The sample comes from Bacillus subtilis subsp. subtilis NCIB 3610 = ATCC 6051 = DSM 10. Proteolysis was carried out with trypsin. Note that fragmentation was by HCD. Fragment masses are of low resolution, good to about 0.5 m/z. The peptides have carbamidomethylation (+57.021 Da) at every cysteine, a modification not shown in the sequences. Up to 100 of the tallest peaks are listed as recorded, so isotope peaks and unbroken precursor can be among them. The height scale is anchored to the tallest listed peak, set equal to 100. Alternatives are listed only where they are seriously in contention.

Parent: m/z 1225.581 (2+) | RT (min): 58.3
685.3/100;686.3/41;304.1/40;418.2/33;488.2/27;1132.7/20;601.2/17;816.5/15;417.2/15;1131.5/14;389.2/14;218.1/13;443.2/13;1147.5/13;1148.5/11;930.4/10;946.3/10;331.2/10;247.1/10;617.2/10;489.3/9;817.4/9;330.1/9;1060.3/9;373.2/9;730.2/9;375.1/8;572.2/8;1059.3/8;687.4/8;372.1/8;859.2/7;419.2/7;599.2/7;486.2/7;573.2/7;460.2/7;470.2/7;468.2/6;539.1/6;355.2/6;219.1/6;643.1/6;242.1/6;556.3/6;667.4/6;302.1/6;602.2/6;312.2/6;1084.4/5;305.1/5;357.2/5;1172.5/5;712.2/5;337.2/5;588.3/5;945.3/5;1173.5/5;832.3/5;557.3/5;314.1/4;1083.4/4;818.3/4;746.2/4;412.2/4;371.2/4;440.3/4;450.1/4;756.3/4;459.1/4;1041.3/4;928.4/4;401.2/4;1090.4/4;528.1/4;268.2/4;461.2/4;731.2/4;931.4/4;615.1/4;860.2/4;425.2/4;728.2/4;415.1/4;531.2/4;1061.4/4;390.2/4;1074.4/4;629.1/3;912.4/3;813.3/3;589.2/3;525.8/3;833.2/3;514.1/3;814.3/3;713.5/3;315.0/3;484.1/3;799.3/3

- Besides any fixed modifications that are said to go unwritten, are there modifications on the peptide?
  Yes. Mods: oxidation on M12.

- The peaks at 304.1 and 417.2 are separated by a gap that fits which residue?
  Gap 113.1: leucine or isoleucine (L/I), residue mass 113.1.

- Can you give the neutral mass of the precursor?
  Evaluating 2 × (m/z − 1.00728) gives 2449.147 Da.

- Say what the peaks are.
  685.3 is y7+, 686.3 is y7+ M+1, 304.1 is b3+, 418.2 is y4+, 488.2 is b5+, 601.2 is b6+, 816.5 is y8+, 417.2 is b4+, 1131.5 is y11+, 389.2 is a4+, 218.1 is y2+, 930.4 is b9+, 331.2 is y3+, 247.1 is b2+, 489.3 is b5+ M+1, 817.4 is y8+ M+1, 730.2 is b7+, 419.2 is y4+ M+1, 460.2 is a5+, 470.2 is b5-H2O+, 667.4 is y7-H2O+, 602.2 is b6+ M+1, 1172.5 is b11+, 712.2 is b7-H2O+, 588.3 is y6+, 1173.5 is b11+ M+1, 1041.3 is b10-H2O+, 928.4 is y9-NH3+, 401.2 is y4-NH3+, 731.2 is b7+ M+1, 931.4 is b9+ M+1, 1074.4 is y10+, 912.4 is b9-H2O+

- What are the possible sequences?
  DMGIALEEAELM[+15.9949]GEEMPGLSLAK, 98%

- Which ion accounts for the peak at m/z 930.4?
  The ion at m/z 930.4 is b9+, corresponding to the first 9 residues (DMGIALEEA), charge 1+.

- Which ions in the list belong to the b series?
  b2, b3, b4, b5, b6, b7, b9 and b11.

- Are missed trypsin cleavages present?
  Count: 0.

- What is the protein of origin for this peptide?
  Uncharacterized oxidoreductase YkwC (ykwC, O34948), residues 241 to 263.